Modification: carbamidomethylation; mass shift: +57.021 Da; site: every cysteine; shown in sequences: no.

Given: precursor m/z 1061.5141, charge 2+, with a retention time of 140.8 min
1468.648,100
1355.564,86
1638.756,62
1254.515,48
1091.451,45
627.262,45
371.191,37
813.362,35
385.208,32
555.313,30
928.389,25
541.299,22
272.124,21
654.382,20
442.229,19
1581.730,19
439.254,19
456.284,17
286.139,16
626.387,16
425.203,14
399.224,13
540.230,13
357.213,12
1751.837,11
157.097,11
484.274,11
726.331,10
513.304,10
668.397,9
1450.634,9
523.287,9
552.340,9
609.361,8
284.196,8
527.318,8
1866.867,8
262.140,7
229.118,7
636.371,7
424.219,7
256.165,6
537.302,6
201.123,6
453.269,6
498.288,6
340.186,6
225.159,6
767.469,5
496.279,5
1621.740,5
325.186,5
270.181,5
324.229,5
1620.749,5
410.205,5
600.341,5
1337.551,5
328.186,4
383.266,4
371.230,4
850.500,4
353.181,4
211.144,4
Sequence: VGVDLGILTYYDSVSDYDK
ID confidence: very strong
Next best: none close
Monoisotopic mass: 2121.0154 Da
Cleavages seen: 16 of 18
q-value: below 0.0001
Source protein: 5-methyltetrahydropteroyltriglutamate--homocysteine methyltransferase (metE, O67606)
Protein's organism: Aquifex aeolicus
Ion assignments: 157.10 -> b2; 201.12 -> int DL-28; 229.12 -> int DL; 256.17 -> b3; 262.14 -> y2; 272.12 -> int GVD; 284.20 -> int LGI; 286.14 -> int DLG; 328.19 -> int VDL; 353.18 -> b4-18; 371.19 -> b4; 385.21 -> int GVDL; 399.22 -> int DLGI; 425.20 -> y3; 456.28 -> a5; 484.27 -> b5; 513.30 -> a6; 523.29 -> b6-18; 540.23 -> y4; 541.30 -> b6; 626.39 -> a7; 627.26 -> y5; 636.37 -> b7-18; 654.38 -> b7; 726.33 -> y6; 767.47 -> b8; 813.36 -> y7; 850.50 -> b9-18; 928.39 -> y8; 1091.45 -> y9; 1254.52 -> y10; 1337.55 -> y11-18; 1355.56 -> y11; 1450.63 -> y12-18; 1468.65 -> y12; 1581.73 -> y13; 1620.75 -> y14-18; 1621.74 -> y14-18 M+1; 1638.76 -> y14; 1751.84 -> y15; 1866.87 -> y16

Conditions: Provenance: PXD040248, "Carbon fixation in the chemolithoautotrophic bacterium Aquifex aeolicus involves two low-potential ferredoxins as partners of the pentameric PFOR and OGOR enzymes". Derived from Aquifex aeolicus. Enzyme used for proteolysis: trypsin. Tandem mass spectra were obtained on Q Exactive by means of HCD fragmentation.